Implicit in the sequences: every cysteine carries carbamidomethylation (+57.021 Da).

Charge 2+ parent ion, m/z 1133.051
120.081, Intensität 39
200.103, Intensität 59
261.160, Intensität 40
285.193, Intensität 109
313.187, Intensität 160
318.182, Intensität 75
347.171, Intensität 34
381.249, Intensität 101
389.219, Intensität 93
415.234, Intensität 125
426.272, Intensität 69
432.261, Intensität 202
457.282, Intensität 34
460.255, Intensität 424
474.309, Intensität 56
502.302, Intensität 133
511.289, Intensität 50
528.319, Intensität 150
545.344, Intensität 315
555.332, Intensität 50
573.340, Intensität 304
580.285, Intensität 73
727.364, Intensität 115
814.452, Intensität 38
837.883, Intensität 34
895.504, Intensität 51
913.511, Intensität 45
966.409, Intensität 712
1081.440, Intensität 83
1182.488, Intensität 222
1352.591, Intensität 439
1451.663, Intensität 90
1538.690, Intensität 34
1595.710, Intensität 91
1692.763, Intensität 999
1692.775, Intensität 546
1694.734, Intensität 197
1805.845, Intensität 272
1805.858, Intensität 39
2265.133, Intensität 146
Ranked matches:
* AAGLFLPGSVGITDPCESGNFR	0.99
PTMs: only the fixed ones; Elemental formula: C99H153N27O32S; Calculated mass: 2264.0896 Da; Bond coverage: 12 of 21; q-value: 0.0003; Taxon: Homo sapiens; Measured neutral mass: 2264.087 Da
Assigned peaks:
120.081, Intensität 39 "imm. F"
200.103, Intensität 59 "b3+"
261.160, Intensität 40 "int(LF)"
285.193, Intensität 109 "a4+"
313.187, Intensität 160 "b4+"
318.182, Intensität 75 "int(GLF)"
347.171, Intensität 34 "n/a"
381.249, Intensität 101 "n/a"
389.219, Intensität 93 "int(AGLF)"
415.234, Intensität 125 "int(FLPG)"
426.272, Intensität 69 "n/a"
432.261, Intensität 202 "a5+"
457.282, Intensität 34 "n/a"
460.255, Intensität 424 "b5+"
474.309, Intensität 56 "n/a"
502.302, Intensität 133 "n/a"
511.289, Intensität 50 "int(PGSVGI)"
528.319, Intensität 150 "n/a"
545.344, Intensität 315 "a6+"
555.332, Intensität 50 "b6-H2O+"
573.340, Intensität 304 "b6+"
580.285, Intensität 73 "y5+"
727.364, Intensität 115 "n/a"
814.452, Intensität 38 "b9+"
837.883, Intensität 34 "y16-H2O++"
895.504, Intensität 51 "b10-H2O+"
913.511, Intensität 45 "b10+"
966.409, Intensität 712 "y8+"
1081.440, Intensität 83 "y9+"
1182.488, Intensität 222 "y10+"
1352.591, Intensität 439 "y12+"
1451.663, Intensität 90 "y13+"
1538.690, Intensität 34 "y14+"
1595.710, Intensität 91 "y15+"
1692.763, Intensität 999 "y16+"
1692.775, Intensität 546 "n/a"
1694.734, Intensität 197 "n/a"
1805.845, Intensität 272 "y17+"
1805.858, Intensität 39 "n/a"
2265.133, Intensität 146 "n/a"

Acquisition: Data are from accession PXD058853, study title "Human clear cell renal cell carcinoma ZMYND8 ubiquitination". The sample originates from Homo sapiens. The proteins underwent trypsin digestion. Instrument used: LTQ Orbitrap Elite. Note that fragments of known charge are reported as if singly charged.